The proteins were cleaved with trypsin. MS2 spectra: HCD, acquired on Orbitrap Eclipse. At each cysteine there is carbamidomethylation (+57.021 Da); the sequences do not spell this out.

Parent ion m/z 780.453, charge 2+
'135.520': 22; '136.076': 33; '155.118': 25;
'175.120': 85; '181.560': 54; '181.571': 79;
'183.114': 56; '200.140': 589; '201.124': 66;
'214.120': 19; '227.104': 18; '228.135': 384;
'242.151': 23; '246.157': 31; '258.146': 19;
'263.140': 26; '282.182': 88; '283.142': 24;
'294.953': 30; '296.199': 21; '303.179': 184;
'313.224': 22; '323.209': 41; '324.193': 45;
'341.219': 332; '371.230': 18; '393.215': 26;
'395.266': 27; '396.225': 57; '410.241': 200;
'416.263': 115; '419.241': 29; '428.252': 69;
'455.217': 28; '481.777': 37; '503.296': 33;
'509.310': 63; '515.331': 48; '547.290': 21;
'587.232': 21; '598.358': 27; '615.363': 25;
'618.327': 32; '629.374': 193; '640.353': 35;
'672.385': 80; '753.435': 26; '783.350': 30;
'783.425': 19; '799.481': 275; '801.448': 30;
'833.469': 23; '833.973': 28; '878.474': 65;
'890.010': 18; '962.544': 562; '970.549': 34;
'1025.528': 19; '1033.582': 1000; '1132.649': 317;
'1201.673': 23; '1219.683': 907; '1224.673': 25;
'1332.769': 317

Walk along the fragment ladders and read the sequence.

The precursor has m/z 780.453 and charge 2+, which gives a neutral mass of 1558.891 Da.

y ions read from the C-terminal end; the starting point is water plus a proton (19.018):
y1 175.120: +156.102 = R
y2 246.157: +71.037 = A
y3 303.179: +57.022 = G
y4 416.263: +113.084 = L/I
y5 515.331: +99.068 = V
y6 629.374: +114.043 = N
y? 799.481: +170.107 = a gap consistent with A + V, or G + L/I
y? 962.544: +163.063 = Y
y? 1033.582: +71.038 = A
y? 1132.649: +99.067 = V
y? 1219.683: +87.034 = S
y? 1332.769: +113.086 = L/I
Last y ion to MH+: 227.13 = a gap consistent with A + R, or L/I + N, or Q + V

b ladder, starting at 1.007 for a proton, read from the N-terminus:
b2 228.135: +227.128 = a gap consistent with A + R, or L/I + N, or Q + V
b3 341.219: +113.084 = L/I
b4 428.252: +87.033 = S
b6 598.358: +170.106 = a gap consistent with A + V, or G + L/I

What the steps support is <227.128>LSVAY<170.107>NVLGAR; they leave the rest open. Any L could be I.

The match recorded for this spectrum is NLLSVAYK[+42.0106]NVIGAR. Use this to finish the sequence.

NL accounts for the 227.128 gap (calc. 227.127).
K[+42.0106] accounts for the 170.107 gap (calc. 170.106).
Calculated mass 1558.883 Da; observed 1558.891 Da.

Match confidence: 0.99
Peaks accounted for:
- y1, 175.120
- y2, 246.157
- y3, 303.179
- y4, 416.263
- y5, 515.331
- y6, 629.374
- y7, 799.481
- y8, 962.544
- y8²⁺, 481.777
- y9, 1033.582
- y10, 1132.649
- y11, 1219.683
- y12, 1332.769
- b2, 228.135
- b3, 341.219
- b4, 428.252
- b6, 598.358
- y11-H2O, 1201.673
- b3-H2O, 323.209
- b3-NH3, 324.193
- b4-H2O, 410.241
- b5-H2O, 509.310
- a2, 200.140
- a3, 313.224
- int LS-H2O, 183.114
- int LS, 201.124
- int NV, 214.120
- int IGA, 242.151
- int SVA, 258.146
- int LSVA, 371.230
- int YK[+42.0106]NV, 547.290
- imm Y, 136.076